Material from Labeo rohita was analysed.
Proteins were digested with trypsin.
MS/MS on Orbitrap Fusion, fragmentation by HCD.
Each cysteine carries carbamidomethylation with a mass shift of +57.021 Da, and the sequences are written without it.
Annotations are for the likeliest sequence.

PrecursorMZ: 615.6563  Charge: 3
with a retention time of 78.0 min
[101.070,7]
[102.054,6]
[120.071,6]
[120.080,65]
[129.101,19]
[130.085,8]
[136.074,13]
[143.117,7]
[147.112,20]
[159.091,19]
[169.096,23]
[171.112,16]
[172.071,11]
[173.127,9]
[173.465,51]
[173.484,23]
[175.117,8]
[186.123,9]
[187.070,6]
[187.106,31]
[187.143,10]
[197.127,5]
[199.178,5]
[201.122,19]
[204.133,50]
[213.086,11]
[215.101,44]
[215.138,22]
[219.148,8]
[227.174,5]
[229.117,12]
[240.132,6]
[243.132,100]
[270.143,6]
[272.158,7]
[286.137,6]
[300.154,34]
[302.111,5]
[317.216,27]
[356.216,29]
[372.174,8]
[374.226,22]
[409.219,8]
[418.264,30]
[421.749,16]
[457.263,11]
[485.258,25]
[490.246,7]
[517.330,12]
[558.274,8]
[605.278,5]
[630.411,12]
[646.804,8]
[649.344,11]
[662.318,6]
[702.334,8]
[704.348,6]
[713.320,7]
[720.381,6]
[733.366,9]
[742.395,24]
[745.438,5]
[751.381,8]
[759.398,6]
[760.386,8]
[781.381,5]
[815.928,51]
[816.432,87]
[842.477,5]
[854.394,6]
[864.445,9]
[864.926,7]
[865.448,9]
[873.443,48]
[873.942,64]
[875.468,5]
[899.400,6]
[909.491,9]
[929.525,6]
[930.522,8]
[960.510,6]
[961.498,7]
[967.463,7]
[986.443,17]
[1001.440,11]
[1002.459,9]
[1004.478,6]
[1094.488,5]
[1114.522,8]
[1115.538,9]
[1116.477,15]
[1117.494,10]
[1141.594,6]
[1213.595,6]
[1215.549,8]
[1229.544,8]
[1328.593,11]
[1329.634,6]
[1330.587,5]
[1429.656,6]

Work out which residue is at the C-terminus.
It is lysine (K).

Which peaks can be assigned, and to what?
imm(F)	120.080
y_1-H2O	129.101
y_1-NH3	130.085
y_1	147.112
imm(W)	159.091
y_2-H2O	186.123
a_2	187.106
y_4-NH3^2	201.122
y_2	204.133
b_2	215.101
internal TIG	272.158
y_3	317.216
y_4	418.264
y_8^2	421.749
y_5	517.330
internal DFWR	605.278
y_6	630.411
b_5	704.348
y_13^2	742.395
y_7	745.438
y_14^2	815.928
y_14^2+i	816.432
y_15-H2O^2	864.445
y_15-NH3^2	864.926
y_15^2	873.443
y_15^2+i	873.942
b_7-NH3	899.400
y_9	929.525
y_11	1141.594
b_10	1215.549

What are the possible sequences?
VDFWRPDSPDLVTIGK
Confidence: high
Next best: none

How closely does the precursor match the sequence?
Taking 615.6562 as the calculated m/z, the error equals +0.1 ppm.

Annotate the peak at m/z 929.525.
The ion y_9 gives the peak at m/z 929.525; it corresponds to the last 9 residues (SPDLVTIGK), charge 1+.

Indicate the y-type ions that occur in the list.
y1, y2, y3, y4, y5, y6, y7, y8, y9, y11, y13, y14 and y15.